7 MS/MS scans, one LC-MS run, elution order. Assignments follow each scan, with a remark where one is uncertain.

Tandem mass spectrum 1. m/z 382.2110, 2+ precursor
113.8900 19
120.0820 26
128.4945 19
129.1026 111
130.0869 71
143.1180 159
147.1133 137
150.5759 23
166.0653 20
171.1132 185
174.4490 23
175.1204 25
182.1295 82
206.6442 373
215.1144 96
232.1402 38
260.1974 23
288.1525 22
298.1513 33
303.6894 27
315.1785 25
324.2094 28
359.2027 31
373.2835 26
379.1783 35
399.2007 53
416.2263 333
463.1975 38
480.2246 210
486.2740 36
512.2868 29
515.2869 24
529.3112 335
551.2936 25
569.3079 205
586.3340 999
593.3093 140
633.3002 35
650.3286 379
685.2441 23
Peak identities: no ion series assigned
Candidates, best first: no peptide assigned

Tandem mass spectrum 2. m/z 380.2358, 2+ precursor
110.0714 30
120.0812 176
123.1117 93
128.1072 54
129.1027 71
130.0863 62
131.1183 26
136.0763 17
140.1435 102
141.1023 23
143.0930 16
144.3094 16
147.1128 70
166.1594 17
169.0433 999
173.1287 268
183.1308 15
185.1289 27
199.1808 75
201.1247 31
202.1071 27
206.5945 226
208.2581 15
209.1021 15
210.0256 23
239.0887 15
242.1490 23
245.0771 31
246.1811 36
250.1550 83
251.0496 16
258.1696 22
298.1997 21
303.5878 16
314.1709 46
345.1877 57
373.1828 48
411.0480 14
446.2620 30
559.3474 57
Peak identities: 147.1128 is y1 +K | 246.1811 is y2 +V | 446.2620 is y4 +EA | 559.3474 is y5 +L | 201.1247 is b2 +VT | 129.1027 is y1-H2O | 130.0863 is y1-NH3 | 173.1287 is a2
Candidates, best first:
- VTLEAVK: 60%

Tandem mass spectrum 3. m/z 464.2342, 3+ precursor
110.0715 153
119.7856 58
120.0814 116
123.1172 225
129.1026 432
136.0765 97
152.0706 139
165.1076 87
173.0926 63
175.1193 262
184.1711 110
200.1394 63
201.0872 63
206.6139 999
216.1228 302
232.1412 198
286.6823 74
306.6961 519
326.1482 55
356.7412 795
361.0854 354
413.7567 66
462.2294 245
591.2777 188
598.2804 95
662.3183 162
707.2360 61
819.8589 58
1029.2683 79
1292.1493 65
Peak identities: 175.1193 is y1 +R | 232.1412 is y2 +G | 462.2294 is y4 +TE | 591.2777 is y5 +E | 662.3183 is y6 +A | 598.2804 is b6-H2O
Candidates, best first:
- QSLEASLAETEGR: 90%
Calculated mass: 1389.6736 Da | Bond coverage: 5 of 12

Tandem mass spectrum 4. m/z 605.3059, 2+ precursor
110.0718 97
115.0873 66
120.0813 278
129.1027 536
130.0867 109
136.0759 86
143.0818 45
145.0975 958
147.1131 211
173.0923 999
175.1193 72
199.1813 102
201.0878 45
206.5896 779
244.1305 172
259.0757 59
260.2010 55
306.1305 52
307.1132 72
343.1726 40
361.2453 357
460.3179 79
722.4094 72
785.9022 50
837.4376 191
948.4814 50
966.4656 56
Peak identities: 147.1131 is y1 +K | 966.4656 is y8 | 244.1305 is b2 +KD | 948.4814 is b8 | 129.1027 is y1-H2O | 130.0867 is y1-NH3 | 120.0813 is imm. F
Candidates, best first:
- KDVTDLFEDK: 75%

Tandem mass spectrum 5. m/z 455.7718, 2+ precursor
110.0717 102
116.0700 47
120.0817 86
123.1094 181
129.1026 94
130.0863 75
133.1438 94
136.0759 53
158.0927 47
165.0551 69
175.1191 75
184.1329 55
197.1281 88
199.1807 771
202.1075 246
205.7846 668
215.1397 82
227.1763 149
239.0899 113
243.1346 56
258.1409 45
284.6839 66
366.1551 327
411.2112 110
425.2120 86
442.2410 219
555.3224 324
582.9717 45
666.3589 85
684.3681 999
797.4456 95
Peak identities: no ion series assigned
Candidates, best first: no confident match

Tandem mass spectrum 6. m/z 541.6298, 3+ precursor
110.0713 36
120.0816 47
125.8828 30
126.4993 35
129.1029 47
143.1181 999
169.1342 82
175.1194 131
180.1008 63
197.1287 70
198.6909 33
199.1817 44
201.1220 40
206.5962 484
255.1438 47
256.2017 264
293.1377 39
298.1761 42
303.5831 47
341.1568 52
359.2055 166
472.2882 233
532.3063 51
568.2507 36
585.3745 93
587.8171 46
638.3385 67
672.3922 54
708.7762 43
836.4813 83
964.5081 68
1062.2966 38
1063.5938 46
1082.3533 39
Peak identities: no ion series assigned
Candidates, best first: not identified

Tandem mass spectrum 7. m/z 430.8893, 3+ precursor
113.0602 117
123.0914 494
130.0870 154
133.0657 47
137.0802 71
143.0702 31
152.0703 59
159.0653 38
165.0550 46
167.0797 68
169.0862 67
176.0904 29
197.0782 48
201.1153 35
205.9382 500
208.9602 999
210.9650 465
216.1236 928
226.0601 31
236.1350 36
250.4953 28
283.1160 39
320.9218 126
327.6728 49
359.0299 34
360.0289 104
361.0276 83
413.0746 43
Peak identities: no ion series assigned
Candidates, best first: unassigned

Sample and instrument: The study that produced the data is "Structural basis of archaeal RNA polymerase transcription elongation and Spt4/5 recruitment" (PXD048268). Origin (species): Pyrococcus furiosus. Structure-function study of archaeal RNA polymerase and Spt4/5 in Pyrococcus furiosus. Affinity purification-mass spectrometry compared His-tagged RNA polymerase (rpoD-tagged strain) pulldowns with a His-tag-only control strain to identify interacting proteins, four replicates each. The protein sample was treated with trypsin for digestion. MS/MS acquired on Q Exactive HF.